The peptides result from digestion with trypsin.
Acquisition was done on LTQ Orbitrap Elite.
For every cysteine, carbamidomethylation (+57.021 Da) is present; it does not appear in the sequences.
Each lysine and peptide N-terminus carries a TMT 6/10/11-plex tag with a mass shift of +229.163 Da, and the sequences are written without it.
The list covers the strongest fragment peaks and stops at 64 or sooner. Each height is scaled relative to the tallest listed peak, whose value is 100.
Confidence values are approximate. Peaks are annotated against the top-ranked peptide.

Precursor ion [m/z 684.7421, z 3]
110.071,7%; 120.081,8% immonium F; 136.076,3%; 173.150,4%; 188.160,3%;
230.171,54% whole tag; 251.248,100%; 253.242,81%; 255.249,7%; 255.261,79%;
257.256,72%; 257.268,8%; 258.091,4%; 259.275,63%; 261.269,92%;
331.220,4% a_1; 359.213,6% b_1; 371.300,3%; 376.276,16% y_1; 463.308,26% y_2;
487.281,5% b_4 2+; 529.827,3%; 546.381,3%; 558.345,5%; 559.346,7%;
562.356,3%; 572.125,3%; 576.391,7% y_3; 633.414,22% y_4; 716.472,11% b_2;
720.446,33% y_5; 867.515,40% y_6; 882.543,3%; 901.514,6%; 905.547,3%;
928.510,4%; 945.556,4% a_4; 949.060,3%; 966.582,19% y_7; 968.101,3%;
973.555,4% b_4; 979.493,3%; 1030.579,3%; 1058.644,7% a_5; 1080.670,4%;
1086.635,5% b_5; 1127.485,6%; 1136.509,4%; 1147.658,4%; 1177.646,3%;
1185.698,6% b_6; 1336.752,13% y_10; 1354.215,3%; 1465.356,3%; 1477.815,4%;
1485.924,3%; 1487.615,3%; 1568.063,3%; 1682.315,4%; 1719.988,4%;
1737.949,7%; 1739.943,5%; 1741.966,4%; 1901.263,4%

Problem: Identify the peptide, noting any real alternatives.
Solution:
  EKPCIVFSGISK (99%)

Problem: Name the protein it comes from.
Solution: Xanthine dehydrogenase/oxidase (MGAL_10B012979, A0A8B6BYB2), residues 474 to 485 (shared; other genes: 3).

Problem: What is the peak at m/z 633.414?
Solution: m/z: 633.414 | Ion: y_4 | Description: the last 4 residues (GISK), charge 1+

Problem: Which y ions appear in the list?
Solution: y1, y2, y3, y4, y5, y6, y7 and y10.